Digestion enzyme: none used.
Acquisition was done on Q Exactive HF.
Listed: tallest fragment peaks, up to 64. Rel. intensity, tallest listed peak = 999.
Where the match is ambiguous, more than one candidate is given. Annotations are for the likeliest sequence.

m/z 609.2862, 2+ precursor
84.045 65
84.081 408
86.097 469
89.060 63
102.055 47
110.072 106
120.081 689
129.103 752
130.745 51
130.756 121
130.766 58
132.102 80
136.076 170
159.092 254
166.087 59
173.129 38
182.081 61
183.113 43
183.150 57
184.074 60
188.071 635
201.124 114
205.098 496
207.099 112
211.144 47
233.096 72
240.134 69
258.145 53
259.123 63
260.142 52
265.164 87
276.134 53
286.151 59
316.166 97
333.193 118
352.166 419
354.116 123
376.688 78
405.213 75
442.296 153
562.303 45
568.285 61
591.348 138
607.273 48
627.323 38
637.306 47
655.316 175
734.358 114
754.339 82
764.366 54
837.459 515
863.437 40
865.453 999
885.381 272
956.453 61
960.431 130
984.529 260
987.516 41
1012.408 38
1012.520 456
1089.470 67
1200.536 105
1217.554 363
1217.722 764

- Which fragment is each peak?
  84.045 Imm-E-18, 84.081 Imm-K-17, 102.055 Imm-E, 120.081 Imm-F, 159.092 Imm-W, 205.098 y1, 240.134 b2-18, 258.145 b2, 316.166 y2-17, 333.193 y2, 405.213 b3, 607.273 b5, 754.339 b6, 885.381 b7, 960.431 y7, 1089.470 y8

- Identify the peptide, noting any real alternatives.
  KEFSDFMKW (prob. 0.99)

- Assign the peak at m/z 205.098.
  The ion y1 accounts for m/z 205.098: the last residue (W), charge 1+.